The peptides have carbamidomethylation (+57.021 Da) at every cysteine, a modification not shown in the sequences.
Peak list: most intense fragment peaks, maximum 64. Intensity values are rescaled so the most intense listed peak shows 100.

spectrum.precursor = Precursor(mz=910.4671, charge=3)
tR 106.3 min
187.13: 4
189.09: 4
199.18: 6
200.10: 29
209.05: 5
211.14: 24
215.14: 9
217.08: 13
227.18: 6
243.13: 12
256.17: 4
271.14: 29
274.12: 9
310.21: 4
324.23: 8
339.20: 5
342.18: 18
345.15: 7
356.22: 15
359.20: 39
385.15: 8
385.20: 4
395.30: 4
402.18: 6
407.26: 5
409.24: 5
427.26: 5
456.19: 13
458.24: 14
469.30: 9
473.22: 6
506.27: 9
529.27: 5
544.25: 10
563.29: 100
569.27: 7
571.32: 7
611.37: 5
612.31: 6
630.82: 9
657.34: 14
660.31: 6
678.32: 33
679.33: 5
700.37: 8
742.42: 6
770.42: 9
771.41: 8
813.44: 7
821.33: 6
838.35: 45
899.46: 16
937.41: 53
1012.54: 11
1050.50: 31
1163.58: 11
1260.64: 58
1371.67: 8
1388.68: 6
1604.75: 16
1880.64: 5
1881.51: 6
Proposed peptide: AQAMAALLELITDQPLIVCN(+0.98)GFPSR
Confidence: 0.99
Mods: deamidation on N20
Elemental formula: C120H197N31O37S2
Theoretical neutral mass: 2728.3928 Da
Intensity explained: 83%
Protein match: Sulfopyruvate decarboxylase, beta subunit (comE, A0A0K2G7V5)
Protein positions: 12-36
Organism: Nitrospira moscoviensis
Labelled peaks:
189.09: internal TD-CO
199.18: internal LL-CO
200.10: b2
211.14: internal PL
215.14: internal IT
217.08: internal TD
227.18: internal LL
243.13: internal LE
256.17: internal AAL
271.14: b3
274.12: internal AMA
324.23: internal PLI
342.18: y3-NH3
356.22: internal LLE
359.20: y3
385.15: b4-NH3
402.18: b4
427.26: internal ALLE
456.19: b5-NH3
469.30: internal LLEL
473.22: b5
506.27: y4
544.25: b6
563.29: y5
630.82: y11 2+
657.34: b7
660.31: y6-H2O
678.32: y6
770.42: b8
838.35: y7
899.46: b9
937.41: y8
1012.54: b10
1050.50: y9
1163.58: y10
1260.64: y11
1371.67: y12-NH3
1604.75: y14

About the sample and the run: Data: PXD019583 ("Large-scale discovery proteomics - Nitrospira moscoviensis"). The sample is from Nitrospira moscoviensis. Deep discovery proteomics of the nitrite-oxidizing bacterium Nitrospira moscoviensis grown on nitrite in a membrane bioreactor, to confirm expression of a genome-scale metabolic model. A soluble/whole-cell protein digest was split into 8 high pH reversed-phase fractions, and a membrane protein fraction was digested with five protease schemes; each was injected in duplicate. Sample conditions: run type: fraction series; strain: M-1; genome: NZ_CP011801.1; material: cells; medium: NOB mineral salts medium with nitrite; setting: membrane bioreactor, steady state; extract: soluble protein fraction, high pH reversed-phase fractionated; fraction: high pH fraction 8. Digest: trypsin. For these measurements the instrument was Q Exactive.